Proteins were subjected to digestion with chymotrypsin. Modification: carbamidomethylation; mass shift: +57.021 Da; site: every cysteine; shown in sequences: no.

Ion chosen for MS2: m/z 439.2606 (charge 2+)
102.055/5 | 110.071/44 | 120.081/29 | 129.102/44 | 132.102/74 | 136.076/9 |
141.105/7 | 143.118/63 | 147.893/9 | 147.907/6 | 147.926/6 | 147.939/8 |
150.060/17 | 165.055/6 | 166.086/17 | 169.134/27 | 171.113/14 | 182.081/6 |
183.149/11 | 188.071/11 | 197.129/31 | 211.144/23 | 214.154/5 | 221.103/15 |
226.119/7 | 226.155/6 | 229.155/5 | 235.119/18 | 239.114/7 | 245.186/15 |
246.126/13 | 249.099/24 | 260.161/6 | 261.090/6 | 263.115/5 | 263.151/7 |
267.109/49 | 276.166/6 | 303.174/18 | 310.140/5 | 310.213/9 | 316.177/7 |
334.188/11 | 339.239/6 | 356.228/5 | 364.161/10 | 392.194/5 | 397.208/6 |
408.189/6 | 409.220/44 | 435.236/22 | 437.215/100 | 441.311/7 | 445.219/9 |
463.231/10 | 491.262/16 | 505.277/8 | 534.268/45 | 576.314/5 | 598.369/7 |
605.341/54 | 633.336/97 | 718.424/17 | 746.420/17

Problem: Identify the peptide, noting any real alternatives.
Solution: GIEHPVIL (prob. 95%)

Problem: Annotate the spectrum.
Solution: 102.055: imm E, 110.071: imm H, 132.102: y1, 143.118: a2, 171.113: b2, 245.186: y2, 310.213: internal PVI, 334.188: internal HPV, 364.161: internal EHP, 409.220: a4, 437.215: b4, 441.311: y4, 463.231: internal EHPV, 534.268: b5, 605.341: a6, 633.336: b6, 718.424: a7, 746.420: b7

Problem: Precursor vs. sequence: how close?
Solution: The calculated m/z comes out at 439.2607, for an error of -0.3 ppm.

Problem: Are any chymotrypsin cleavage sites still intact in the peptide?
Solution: No missed cleavages.

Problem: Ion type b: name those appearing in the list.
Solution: b2, b4, b5, b6 and b7.